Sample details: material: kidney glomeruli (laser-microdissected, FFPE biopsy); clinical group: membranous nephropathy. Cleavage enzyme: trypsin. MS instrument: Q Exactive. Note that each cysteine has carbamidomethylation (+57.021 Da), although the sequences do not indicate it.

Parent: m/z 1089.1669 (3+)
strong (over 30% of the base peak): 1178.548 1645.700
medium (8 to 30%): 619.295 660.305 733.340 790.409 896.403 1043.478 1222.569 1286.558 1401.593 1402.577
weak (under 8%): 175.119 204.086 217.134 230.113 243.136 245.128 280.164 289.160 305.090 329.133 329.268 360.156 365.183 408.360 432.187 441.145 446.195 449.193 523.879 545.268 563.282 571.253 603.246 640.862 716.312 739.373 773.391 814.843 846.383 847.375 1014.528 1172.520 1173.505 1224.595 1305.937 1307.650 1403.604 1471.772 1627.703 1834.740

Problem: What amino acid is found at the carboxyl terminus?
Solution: Arginine, written R.

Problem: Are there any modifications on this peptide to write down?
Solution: The answer is yes: oxidation on M11.

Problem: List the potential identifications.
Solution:
  TAGYGINILGM(+15.99)DPLSTPFDNEFYNGLCNR (confidence 0.99)

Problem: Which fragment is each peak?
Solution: 175.119 is y1; 217.134 is int. PF-CO; 230.113 is b3; 245.128 is int. PF; 289.160 is y2; 360.156 is int. PFD; 432.187 is b5-H2O; 449.193 is y3; 545.268 is b6-H2O; 563.282 is b6; 619.295 is y5; 660.305 is b7-NH3; 716.312 is y6-NH3; 733.340 is y6; 773.391 is b8-NH3; 790.409 is b8; 814.843 is y13-NH3++; 896.403 is y7; 1043.478 is y8; 1172.520 is y9; 1173.505 is y20-NH3++; 1222.569 is b12; 1286.558 is y10; 1401.593 is y11; 1627.703 is y13-H2O; 1645.700 is y13

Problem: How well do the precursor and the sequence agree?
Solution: Compared with the calculated m/z (1089.1691), the error amounts to -2.1 ppm.

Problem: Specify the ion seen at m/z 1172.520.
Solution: m/z 1172.520 is y9: the last 9 residues (EFYNGLCNR), charge 1+.

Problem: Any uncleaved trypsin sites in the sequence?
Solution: Count: 0.

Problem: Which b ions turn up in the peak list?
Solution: b3, b6, b8 and b12.